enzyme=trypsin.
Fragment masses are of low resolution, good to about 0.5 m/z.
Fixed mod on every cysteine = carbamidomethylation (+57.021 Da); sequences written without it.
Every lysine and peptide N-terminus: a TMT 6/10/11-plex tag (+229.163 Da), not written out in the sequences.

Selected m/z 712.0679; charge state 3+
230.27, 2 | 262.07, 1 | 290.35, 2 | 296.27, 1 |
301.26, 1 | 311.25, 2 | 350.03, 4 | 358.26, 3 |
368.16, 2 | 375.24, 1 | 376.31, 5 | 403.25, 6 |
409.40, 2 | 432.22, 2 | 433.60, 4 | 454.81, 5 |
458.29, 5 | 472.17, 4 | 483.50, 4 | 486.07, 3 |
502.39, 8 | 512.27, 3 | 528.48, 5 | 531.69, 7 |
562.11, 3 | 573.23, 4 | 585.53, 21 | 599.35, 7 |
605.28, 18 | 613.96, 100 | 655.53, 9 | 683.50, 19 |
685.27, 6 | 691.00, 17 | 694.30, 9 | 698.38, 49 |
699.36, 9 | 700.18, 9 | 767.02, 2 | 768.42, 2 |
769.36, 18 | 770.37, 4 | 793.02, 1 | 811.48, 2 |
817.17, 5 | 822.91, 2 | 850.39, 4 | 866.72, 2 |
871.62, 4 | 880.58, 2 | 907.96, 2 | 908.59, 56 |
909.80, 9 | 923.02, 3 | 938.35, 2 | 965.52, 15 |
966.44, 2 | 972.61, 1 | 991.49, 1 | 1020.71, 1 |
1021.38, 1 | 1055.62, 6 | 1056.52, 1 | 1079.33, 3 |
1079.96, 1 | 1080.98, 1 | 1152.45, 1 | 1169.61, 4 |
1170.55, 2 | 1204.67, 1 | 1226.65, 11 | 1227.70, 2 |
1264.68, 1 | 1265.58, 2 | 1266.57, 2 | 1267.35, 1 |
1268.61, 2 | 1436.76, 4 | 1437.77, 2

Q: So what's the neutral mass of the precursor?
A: 2133.182 Da, obtained as 3 × (m/z − 1.00728).

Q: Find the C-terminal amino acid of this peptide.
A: Arginine, written R.

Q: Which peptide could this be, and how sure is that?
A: AGPGSLGPVNM[+15.9949]PIPVVIDR
Confidence: almost certain, 99%
Not ruled out: none in contention

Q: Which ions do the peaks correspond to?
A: 358.26 b2, 403.25 y3, 454.81 y8^2, 483.50 b9^2, 502.39 y4, 512.27 b4, 528.48 y9^2, 585.53 y10^2, 599.35 b5, 605.28 b11-H2O^2 or b11-NH3^2, 613.96 b11^2, 683.50 y12^2, 694.30 b6-H2O, 698.38 y6, 699.36 y6 M+1, 769.36 b7, 770.37 b7 M+1, 811.48 y7, 817.17 b15^2, 908.59 y8, 923.02 b17^2, 965.52 b9, 966.44 b9 M+1, 1055.62 y9, 1056.52 y9 M+1, 1169.61 y10, 1170.55 y10 M+1, 1226.65 b11, 1227.70 b11 M+1, 1436.76 b13, 1437.77 b13 M+1